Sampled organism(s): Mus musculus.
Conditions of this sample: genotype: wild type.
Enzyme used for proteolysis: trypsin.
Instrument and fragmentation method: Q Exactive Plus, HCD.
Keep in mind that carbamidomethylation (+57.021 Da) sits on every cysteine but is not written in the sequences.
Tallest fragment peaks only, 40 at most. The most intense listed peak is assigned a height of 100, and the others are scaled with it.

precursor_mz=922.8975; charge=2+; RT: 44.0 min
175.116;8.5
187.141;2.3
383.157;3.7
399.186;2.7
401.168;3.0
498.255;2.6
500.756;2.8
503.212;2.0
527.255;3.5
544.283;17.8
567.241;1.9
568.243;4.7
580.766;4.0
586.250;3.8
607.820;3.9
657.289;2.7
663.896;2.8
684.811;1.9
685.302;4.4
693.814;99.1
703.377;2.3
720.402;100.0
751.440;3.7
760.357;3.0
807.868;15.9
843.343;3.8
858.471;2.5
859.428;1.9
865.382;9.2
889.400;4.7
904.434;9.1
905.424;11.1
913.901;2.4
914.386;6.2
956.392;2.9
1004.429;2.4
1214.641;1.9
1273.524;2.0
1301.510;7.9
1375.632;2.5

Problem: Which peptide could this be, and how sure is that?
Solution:
1) DDLDPERN[Deamidated]ESEPGSQR | 99%

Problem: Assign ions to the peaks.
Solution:
| m/z | ion |
|---|---|
| 693.814 | y12++ |
| 544.283 | y5 |
| 807.868 | y14++ |
| 865.382 | y15++ |
| 175.116 | y1 |
| 1301.510 | b11 |
| 914.386 | precursor-NH3++ |
| 889.400 | y8 |
| 685.302 | y12-NH3++ |
| 580.766 | y10++ |
| 527.255 | y5-NH3 |
| 760.357 | y7 |
| 956.392 | b8 |
| 1004.429 | y9 |
| 684.811 | y12-H2O++ |

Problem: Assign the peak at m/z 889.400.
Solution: The peak at m/z 889.400 belongs to y8, i.e. the last 8 residues (ESEPGSQR), charge 1+.

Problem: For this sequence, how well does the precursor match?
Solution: The calculated m/z is 922.8983, so the error is -0.9 ppm.

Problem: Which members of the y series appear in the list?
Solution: y1, y5, y7, y8, y9, y10, y12, y14 and y15.

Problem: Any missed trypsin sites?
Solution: Uncut after R7; total 1.